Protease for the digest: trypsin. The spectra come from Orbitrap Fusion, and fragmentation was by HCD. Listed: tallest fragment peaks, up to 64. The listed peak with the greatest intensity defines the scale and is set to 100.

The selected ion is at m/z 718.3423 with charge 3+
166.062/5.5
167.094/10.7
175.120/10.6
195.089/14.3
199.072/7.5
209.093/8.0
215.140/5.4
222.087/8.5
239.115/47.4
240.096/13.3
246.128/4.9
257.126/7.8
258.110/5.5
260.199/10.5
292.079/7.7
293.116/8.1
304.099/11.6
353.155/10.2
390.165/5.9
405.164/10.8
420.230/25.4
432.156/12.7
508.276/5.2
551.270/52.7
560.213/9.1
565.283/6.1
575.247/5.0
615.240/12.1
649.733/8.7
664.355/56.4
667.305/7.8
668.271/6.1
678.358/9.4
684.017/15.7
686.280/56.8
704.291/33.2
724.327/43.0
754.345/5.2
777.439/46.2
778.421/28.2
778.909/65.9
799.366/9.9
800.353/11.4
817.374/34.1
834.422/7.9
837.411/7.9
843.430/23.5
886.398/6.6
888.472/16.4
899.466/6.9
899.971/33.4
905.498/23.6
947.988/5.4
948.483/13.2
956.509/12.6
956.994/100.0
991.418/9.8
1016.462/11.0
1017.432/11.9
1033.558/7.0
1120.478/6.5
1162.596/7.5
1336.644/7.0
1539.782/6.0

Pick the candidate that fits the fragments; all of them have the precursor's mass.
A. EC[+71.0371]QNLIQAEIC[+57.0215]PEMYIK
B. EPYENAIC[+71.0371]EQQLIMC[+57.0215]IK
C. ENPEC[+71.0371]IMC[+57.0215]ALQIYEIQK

B = EPYENAIC[+71.0371]EQQLIMC[+57.0215]IK. b and y ion matches: 3 for A, 14 for B and 0 for C.

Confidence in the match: high, 90%
Peak assignments: 209.093 [b2-H2O], 260.199 [y2], 390.165 [b3], 405.164 [internal IMC[+57.0215]], 420.230 [y3], 432.156 [internal C[+71.0371]EQ], 551.270 [y4], 560.213 [internal C[+71.0371]EQQ], 575.247 [internal PYENA], 615.240 [b5-H2O], 664.355 [y5], 686.280 [b6-H2O], 704.291 [b6], 777.439 [y6], 799.366 [b7-H2O], 800.353 [b7-NH3], 817.374 [b7], 888.472 [y7-NH3], 905.498 [y7], 991.418 [b8], 1033.558 [y8], 1120.478 [b9], 1162.596 [y9], 1336.644 [y10]